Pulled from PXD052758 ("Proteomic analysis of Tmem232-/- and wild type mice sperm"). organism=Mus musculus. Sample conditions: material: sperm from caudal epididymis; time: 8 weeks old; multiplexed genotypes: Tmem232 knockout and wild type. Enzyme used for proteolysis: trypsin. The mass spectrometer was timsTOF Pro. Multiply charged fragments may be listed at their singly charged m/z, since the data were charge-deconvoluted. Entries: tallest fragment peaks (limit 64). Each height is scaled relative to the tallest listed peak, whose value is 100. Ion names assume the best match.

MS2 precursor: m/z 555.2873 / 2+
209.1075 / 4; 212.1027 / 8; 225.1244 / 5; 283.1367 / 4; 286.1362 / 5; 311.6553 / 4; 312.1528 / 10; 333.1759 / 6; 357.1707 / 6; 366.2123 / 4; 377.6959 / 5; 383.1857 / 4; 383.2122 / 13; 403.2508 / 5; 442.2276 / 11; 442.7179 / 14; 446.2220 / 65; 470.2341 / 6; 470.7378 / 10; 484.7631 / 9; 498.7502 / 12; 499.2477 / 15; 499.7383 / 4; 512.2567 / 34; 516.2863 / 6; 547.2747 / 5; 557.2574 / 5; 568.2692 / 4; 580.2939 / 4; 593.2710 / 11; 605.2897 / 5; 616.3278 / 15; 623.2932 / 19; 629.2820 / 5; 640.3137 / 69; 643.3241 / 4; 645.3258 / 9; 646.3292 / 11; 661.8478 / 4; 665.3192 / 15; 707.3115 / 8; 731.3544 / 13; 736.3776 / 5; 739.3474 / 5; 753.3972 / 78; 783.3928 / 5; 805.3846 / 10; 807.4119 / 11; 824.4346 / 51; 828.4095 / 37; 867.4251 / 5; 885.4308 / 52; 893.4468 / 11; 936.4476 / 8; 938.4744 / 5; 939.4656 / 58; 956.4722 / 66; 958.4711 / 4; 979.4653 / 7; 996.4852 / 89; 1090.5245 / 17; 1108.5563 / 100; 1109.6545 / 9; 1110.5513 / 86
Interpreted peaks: b3 at 286.1362, y5-H2O²⁺ at 311.6553, y5-NH3²⁺ at 312.1528, b4 at 357.1707, y3 at 383.2122, int(ALQE) at 442.2276, y8²⁺ at 470.2341, y9²⁺ at 498.7502, y4 at 512.2567, y5-NH3 at 623.2932, y5 at 640.3137, y6-NH3 at 736.3776, y6 at 753.3972, y7-NH3 at 807.4119, y7 at 824.4346, y8 at 939.4656, y9-NH3 at 979.4653, y9 at 996.4852
Peptide matches: {"IGN[Deamidated]ALQEAHR": "99%"}
Modifications: deamidation on N3; Calculated mass: 1108.5625 Da; Mass error: -2.2 ppm; Intensity explained: 41%; Cleavages seen: 7 of 9; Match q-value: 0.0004; Order not shown by the fragments: A8-R10